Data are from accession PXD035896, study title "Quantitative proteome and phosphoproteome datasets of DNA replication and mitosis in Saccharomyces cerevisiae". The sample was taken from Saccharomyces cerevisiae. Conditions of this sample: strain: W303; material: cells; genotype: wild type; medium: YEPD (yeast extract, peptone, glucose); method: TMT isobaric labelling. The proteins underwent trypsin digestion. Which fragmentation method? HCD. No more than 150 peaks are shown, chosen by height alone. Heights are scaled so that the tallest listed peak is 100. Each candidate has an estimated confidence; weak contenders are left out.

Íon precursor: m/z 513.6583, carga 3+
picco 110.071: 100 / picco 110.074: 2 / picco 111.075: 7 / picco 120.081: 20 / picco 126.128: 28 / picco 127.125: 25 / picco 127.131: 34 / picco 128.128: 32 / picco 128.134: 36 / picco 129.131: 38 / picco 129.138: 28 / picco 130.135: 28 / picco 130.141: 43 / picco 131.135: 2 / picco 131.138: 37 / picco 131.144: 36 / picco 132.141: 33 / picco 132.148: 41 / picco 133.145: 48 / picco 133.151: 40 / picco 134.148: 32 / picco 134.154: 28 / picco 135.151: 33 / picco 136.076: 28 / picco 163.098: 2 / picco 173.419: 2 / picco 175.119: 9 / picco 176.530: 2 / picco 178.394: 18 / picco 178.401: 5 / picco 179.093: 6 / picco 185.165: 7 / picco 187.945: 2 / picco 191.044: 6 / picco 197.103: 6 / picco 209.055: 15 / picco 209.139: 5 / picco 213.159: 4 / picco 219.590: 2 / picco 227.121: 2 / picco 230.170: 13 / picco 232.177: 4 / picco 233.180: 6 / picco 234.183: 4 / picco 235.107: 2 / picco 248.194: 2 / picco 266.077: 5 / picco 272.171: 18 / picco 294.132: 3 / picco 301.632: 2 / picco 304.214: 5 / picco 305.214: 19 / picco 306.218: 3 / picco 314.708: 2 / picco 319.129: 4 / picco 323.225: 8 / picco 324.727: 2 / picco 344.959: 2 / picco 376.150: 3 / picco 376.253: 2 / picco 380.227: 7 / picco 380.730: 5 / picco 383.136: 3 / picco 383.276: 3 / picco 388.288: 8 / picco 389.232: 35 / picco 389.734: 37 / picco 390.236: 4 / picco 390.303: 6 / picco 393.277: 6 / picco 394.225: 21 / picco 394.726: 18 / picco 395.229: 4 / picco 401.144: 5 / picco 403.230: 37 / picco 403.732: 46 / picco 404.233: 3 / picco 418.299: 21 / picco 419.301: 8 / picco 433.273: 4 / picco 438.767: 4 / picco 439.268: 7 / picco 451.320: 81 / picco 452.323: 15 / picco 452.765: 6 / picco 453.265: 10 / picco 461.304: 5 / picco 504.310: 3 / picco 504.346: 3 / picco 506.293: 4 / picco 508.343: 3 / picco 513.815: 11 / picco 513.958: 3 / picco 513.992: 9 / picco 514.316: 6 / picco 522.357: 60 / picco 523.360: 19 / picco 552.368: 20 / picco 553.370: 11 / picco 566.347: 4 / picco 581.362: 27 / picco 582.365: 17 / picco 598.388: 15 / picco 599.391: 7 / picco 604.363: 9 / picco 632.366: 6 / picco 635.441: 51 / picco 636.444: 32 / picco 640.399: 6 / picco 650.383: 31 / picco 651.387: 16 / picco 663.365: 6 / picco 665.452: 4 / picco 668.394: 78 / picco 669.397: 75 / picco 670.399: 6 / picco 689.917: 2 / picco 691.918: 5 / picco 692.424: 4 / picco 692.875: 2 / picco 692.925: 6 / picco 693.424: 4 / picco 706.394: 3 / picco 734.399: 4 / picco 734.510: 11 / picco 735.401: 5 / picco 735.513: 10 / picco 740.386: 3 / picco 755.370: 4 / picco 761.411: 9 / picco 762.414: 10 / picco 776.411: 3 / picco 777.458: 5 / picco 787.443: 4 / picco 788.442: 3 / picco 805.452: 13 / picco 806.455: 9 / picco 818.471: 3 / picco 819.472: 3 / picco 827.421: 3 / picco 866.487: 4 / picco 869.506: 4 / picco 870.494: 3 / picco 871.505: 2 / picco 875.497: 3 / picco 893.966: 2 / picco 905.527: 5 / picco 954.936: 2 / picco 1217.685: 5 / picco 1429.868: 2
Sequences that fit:
1) (tmtpro)-IYSHVIAK(tmtpro) (prob. 99%)
Modifications: a TMTpro tag on the N-terminus and a TMTpro tag on K8; Elemental formula: C60[13C]14H121N13[15N]4O17; Calculated mass: 1537.9477 Da; Precursor mass error: +3.5 ppm; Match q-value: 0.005; Protein: CTP synthase 1 (URA7, P28274); Protein positions: 93-100; Species: Saccharomyces cerevisiae
Peak identities: [(110.071, "immonium H"), (451.320, "y1"), (668.394, "b3"), (522.357, "y2"), (635.441, "y3"), (133.145, "tag reporter"), (130.141, "tag reporter"), (132.148, "tag reporter"), (133.151, "tag reporter"), (129.131, "tag reporter"), (131.138, "tag reporter"), (403.230, "b4²⁺"), (128.134, "tag reporter"), (131.144, "tag reporter"), (127.131, "tag reporter"), (135.151, "tag reporter"), (132.141, "tag reporter"), (636.444, "y3+i"), (128.128, "tag reporter"), (134.148, "tag reporter"), (650.383, "b3-H2O"), (136.076, "immonium Y"), (126.128, "tag reporter"), (129.138, "tag reporter"), (130.135, "tag reporter"), (134.154, "tag reporter"), (581.362, "b2"), (127.125, "tag reporter"), (418.299, "b1"), (394.225, "b4-H2O²⁺"), (305.214, "whole tag"), (523.360, "y2+i"), (394.726, "b4-H2O²⁺+i"), (582.365, "b2+i"), (651.387, "b3-H2O+i"), (452.323, "y1+i"), (805.452, "b4"), (734.510, "y4"), (735.513, "y4+i"), (806.455, "b4+i"), (419.301, "b1+i"), (185.165, "int. VI-CO"), (111.075, "immonium H+i"), (390.303, "a1"), (452.765, "b5²⁺"), (640.399, "a3"), (777.458, "a4"), (787.443, "b4-H2O"), (213.159, "int. VI"), (395.229, "b4-H2O²⁺+2i"), (788.442, "b4-H2O+i"), (306.218, "whole tag+i"), (504.346, "y2-H2O"), (131.135, "tag reporter")]